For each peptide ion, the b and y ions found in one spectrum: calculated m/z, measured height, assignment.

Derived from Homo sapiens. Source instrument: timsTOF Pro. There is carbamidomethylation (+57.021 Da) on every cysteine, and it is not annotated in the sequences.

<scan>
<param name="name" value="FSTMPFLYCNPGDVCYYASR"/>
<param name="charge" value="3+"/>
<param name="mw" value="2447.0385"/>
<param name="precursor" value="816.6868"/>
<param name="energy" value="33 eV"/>
<mz_values>333.1881 336.1554 410.1763 467.1959 496.2514 594.2611 659.3148 711.3171 731.2979 812.8296 819.3454 824.4011 918.4138 987.4645 991.4322 1033.4408 1090.4623 1107.4763 1187.5150 1261.5381</mz_values>
<intensity_values>50 32 65 33 40 100 40 46 54 80 46 30 45 33 71 38 48 30 32 22</intensity_values>
<assignment>"y3" "b3" "y6^2+" "b4" "y4" "y10^2+" "y5" "b6" "y12^2+" "y13^2+" "y6" "b7" "y7" "b8" "y16^2+" "y8" "y9" "y18^2+" "y10" "b10"</assignment>
</scan>

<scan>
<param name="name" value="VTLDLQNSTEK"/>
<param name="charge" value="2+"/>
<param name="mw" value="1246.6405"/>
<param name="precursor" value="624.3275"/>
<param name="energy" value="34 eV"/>
<mz_values>377.2031 429.2344 464.2351 578.2780 706.3366 819.4207 871.4520 934.4476 1047.5317 1148.5793</mz_values>
<intensity_values>33 30 54 33 63 39 47 100 84 34</intensity_values>
<assignment>"y3" "b4" "y4" "y5" "y6" "y7" "b8" "y8" "y9" "y10"</assignment>
</scan>

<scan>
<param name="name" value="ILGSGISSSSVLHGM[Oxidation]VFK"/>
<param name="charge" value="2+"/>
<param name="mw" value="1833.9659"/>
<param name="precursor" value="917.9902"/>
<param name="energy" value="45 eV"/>
<mz_values>371.2289 428.2504 540.2850 541.3344 597.3065 628.3665 715.3985 734.3654 802.4305 847.4495 988.5309 1033.5499 1207.6140 1294.6460 1295.6954</mz_values>
<intensity_values>45 100 60 56 54 45 82 53 48 66 35 40 38 25 83</intensity_values>
<assignment>"b4" "b5" "y4" "b6" "y5" "b7" "b8" "y6" "b9" "y7" "b11" "y9" "y11" "y12" "b14"</assignment>
</scan>

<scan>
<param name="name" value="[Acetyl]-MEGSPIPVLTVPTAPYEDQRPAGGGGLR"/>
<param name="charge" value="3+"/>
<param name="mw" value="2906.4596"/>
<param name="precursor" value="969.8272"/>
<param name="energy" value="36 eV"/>
<mz_values>303.1009 360.1224 447.1544 544.2072 657.2913 684.3787 871.4344 920.9686 971.4925 1028.0345 1126.0951 1231.1636 1367.7115</mz_values>
<intensity_values>63 57 64 74 59 71 99 76 100 46 80 52 31</intensity_values>
<assignment>"b2" "b3" "b4" "b5" "b6" "y8" "y17^2+" "y18^2+" "y19^2+" "y20^2+" "y22^2+" "y24^2+" "y27^2+"</assignment>
</scan>

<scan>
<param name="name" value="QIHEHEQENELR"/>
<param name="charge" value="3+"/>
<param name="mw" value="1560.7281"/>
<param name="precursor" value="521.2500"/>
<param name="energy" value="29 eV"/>
<mz_values>527.7493 531.2885 592.2706 645.3104 660.3311 788.3897 917.4323 1054.4912</mz_values>
<intensity_values>56 43 76 49 100 48 56 6</intensity_values>
<assignment>"y8^2+" "y4" "y9^2+" "b5" "y5" "y6" "y7" "y8"</assignment>
</scan>

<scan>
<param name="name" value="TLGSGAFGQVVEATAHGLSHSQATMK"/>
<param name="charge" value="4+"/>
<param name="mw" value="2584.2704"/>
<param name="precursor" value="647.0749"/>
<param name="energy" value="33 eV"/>
<mz_values>272.1605 379.2010 450.2381 530.2662 634.3142 634.3195 665.3287 684.8381 720.3566 784.8779 792.3943 802.3876 819.3995 834.4121 883.9464 889.4196 892.4523 947.9756 976.4863 1050.0205 1196.5841 1368.6688</mz_values>
<intensity_values>50 55 94 70 100 18 67 79 35 85 23 77 51 83 64 39 62 83 40 52 22 53</intensity_values>
<assignment>"b3" "y3" "y4" "y10^2+" "y12^2+" "b7" "y6" "y13^2+" "y14^2+" "y15^2+" "b17^2+" "y7" "b9" "y16^2+" "y17^2+" "y8" "b19^2+" "y18^2+" "y19^2+" "y20^2+" "y11" "y13"</assignment>
</scan>